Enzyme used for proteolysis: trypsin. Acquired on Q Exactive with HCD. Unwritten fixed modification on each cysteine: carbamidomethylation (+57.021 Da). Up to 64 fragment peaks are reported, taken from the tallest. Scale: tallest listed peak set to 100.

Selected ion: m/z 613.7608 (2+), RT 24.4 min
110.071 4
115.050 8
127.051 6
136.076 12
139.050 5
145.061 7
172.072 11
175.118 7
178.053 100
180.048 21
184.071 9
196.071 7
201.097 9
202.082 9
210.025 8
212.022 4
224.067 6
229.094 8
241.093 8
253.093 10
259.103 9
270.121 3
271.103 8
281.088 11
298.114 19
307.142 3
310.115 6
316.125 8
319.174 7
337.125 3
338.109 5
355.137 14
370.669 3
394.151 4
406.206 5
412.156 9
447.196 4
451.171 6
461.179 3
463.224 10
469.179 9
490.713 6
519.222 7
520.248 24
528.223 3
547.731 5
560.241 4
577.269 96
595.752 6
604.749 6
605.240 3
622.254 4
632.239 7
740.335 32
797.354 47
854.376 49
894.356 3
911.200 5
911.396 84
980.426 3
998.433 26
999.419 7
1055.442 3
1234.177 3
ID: GGGGSGGGYGGGSGSR
Probability correct: 99%
Formula: C46H71N19O21 | Monoisotopic mass: 1225.5072 Da | Mass error: -0.1 ppm | Matched intensity: 70% | Cleavages seen: 13 of 15 | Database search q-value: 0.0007 | Protein match: Keratin, type I cytoskeletal 9 (KRT9, P35527) | Species: Homo sapiens | Measured neutral mass: 1225.507 Da | Order taken from the database: G14-S15
Interpreted peaks:
577.269	y7+
911.396	y11+
854.376	y10+
797.354	y9+
740.335	y8+
998.433	y12+
520.248	y6+
298.114	b5-H2O+
355.137	b6-H2O+
136.076	imm. Y
172.072	b3+
463.224	y5+
412.156	b7-H2O+
202.082	int(GGS)
259.103	int(GGGS)
184.071	int(GGS-H2O)
201.097	a4+
469.179	b8-H2O+
229.094	b4+
316.125	b5+
115.050	b2+
145.061	int(GS)
519.222	y13-H2O++
632.239	b9-H2O+
175.118	y1+
319.174	y3+
127.051	int(GS-H2O)
490.713	y12-H2O++
604.749	precursor-H2O++
406.206	y4+
547.731	y14-H2O++
560.241	y7-NH3+
447.196	y11-H2O++
1055.442	y13+
980.426	y12-H2O+
370.669	y8++
605.240	precursor-NH3++
528.223	y13++